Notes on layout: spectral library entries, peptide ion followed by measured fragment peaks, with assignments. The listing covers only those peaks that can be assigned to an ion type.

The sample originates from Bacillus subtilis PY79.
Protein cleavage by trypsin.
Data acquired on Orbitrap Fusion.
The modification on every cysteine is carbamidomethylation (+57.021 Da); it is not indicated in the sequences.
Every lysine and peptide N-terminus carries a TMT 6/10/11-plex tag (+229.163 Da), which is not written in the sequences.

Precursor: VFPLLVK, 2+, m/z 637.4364
120.081	8	immonium F
230.171	100	intact tag
301.245	32	a1
324.230	9	PLL internal
329.240	57	b1
358.214	5	FPL internal
376.278	55	y1
448.315	12	a2
475.347	26	y2
476.310	39	b2
573.361	4	b3
588.431	22	y3
658.453	5	a4
686.448	16	b4
701.516	10	y4
771.537	5	a5
798.569	53	y5
799.535	17	b5
898.602	8	b6
945.639	32	y6
1273.870	93	precursor
Confidence: 99%

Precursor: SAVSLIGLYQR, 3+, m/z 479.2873
136.076	16	immonium Y
175.119	13	y1
230.171	20	intact tag
286.152	9	y2-17
292.130	7	YQ internal
303.178	5	y2
317.203	6	b1
360.246	4	a2
388.241	23	b2
449.216	7	y3-17
459.314	7	a3
466.242	22	y3
487.310	34	b3
546.347	7	a4
556.331	55	b4-18
574.342	91	b4
579.327	12	y4
619.323	4	y5-17
636.349	100	y5
659.431	15	a5
669.416	18	b5-18
687.427	38	b5
749.433	25	y6
857.532	6	b7
Confidence: 99%

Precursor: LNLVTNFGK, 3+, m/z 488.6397
120.081	30	immonium F
201.124	2	VT internal
216.099	6	TN internal
230.171	37	intact tag
315.261	7	a1
343.256	18	b1
376.277	26	y1
429.304	6	a2
433.299	73	y2
457.299	100	b2
542.389	45	a3
570.384	100	b3
580.368	31	y3
641.458	8	a4
669.453	29	b4
677.385	12	y4-17
694.411	14	y4
752.490	12	b5-18
770.500	17	b5
778.433	17	y5-17
795.460	13	y5
856.550	2	a6
866.532	2	b6-18
884.543	9	b6
Confidence: 99%

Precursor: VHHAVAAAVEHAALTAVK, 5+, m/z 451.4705
110.071	54	immonium H
143.118	3	AV-28 internal
171.113	2	AV internal
209.104	6	HA internal
230.171	18	intact tag
249.099	2	EH-18 internal
267.109	5	EH internal
280.141	2	HAA internal
301.245	3	a1
313.188	2	AVAA internal
329.239	9	b1
338.147	3	EHA internal
359.249	2	y1-17
376.277	100	y1
437.215	2	AVEH internal
438.304	5	a2
466.299	51	b2
475.346	26	y2
546.383	6	y3
575.363	16	a3
603.359	61	b3
646.400	9	a4
674.396	66	b4
745.467	11	a5
773.463	31	b5
844.501	38	b6
915.539	55	b7
986.577	69	b8
1057.650	4	a9
1085.646	22	b9
1186.693	2	a10
1214.688	50	b10
1351.750	55	b11
1422.786	21	b12
1493.825	10	b13
Confidence: 99%

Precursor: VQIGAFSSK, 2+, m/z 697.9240
120.081	3	immonium F
230.171	60	intact tag
299.172	2	QIG internal
301.245	20	a1
329.240	24	b1
376.277	13	y1
429.303	4	a2
457.299	38	b2
463.309	8	y2
542.388	8	a3
550.342	13	y3
570.383	9	b3
627.405	13	b4
689.413	3	precursor-17^2
768.448	6	y5
817.511	2	a6
825.469	31	y6
845.512	7	b6
932.543	5	b7
938.553	15	y7
1019.570	2	b8
1048.596	2	y8-18
1049.584	8	y8-17
1066.612	16	y8
1394.845	100	precursor
Confidence: 99%

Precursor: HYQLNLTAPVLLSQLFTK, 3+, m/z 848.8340
110.072	5	immonium H
120.081	7	immonium F
136.076	5	immonium Y
169.134	18	PV-28 internal
197.129	27	PV internal
216.098	7	SQ internal
228.135	4	LN internal
230.171	43	intact tag
268.166	5	APV internal
310.213	14	PVL internal
311.173	6	NLT-18 internal
329.182	4	NLT internal
329.680	20	b3^2
367.230	16	b1
376.277	42	y1
459.314	5	y2-18
477.325	46	y2
502.299	4	a2
530.294	14	b2
550.309	6	b7^2
585.828	10	b8^2
624.394	58	y3
634.358	5	b9^2
658.353	30	b3
683.889	4	b10^2
737.479	26	y4
743.446	5	a4
771.439	40	b4
865.535	8	y5
885.482	100	b5
934.555	5	y6-18
952.569	32	y6
970.571	6	a6
998.565	49	b6
1065.653	13	y7
1081.605	99	b7-18
1099.611	28	b7
1152.641	53	b8-18
1170.649	38	b8
1178.735	4	y8
1374.866	4	y10
Confidence: 99%